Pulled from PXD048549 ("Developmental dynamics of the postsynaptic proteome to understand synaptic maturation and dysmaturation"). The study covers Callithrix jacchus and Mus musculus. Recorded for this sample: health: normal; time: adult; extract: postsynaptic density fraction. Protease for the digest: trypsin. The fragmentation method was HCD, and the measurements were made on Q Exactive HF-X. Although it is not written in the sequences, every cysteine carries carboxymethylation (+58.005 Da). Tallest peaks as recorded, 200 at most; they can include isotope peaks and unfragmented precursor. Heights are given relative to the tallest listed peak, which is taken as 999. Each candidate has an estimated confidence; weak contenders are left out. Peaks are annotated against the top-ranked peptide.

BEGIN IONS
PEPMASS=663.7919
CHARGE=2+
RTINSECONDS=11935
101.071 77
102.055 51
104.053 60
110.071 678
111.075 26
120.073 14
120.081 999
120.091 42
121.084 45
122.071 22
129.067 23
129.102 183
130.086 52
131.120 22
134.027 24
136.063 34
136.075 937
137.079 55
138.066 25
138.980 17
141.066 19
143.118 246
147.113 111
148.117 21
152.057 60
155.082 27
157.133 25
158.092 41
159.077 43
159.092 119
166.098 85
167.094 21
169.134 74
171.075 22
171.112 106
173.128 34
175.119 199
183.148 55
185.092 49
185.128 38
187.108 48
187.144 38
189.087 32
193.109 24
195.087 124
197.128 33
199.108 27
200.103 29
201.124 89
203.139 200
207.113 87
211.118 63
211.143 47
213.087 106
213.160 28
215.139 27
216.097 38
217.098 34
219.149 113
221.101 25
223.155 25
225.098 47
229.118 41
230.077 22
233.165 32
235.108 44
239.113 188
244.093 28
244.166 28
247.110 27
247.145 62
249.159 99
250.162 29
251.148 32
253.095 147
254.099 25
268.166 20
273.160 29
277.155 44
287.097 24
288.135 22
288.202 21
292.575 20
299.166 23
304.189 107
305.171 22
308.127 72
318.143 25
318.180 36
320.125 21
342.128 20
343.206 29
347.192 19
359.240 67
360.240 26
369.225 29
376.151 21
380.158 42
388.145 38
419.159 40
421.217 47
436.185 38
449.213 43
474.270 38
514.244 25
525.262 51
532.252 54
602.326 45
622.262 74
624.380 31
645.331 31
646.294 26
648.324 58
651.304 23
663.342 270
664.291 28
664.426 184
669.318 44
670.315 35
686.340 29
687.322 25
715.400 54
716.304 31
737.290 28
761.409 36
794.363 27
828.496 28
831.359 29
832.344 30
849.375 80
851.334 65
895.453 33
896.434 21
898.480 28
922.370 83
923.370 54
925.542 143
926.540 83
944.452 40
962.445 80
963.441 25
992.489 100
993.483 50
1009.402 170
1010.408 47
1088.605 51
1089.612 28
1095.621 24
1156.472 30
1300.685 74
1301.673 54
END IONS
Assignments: y1 = 147.113, y2 = 308.127, y3 = 436.185, y4 = 622.262, y5 = 737.290, y6 = 851.334, y7 = 922.370, y8 = 1009.402, y9 = 1156.472, b2 = 171.112, b3 = 318.180, y1-H2O = 129.102, y1-NH3 = 130.086, y3-NH3 = 419.159, a2 = 143.118, SAND internal = 388.145, Imm-Q = 101.071, Imm-F = 120.081, Imm-W = 159.092, Imm-F isotope = 121.084, y1 isotope = 148.117, y7 isotope = 923.370, y8 isotope = 1010.408
Shortlist:
1. GLFSANDWQCK [confident, 99%]
Modified residues: only the fixed ones; Formula: C58H83N15O19S; Theoretical neutral mass: 1325.5710 Da; Backbone bonds with an ion: 9 of 10; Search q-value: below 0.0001; Observed mass: 1325.569 Da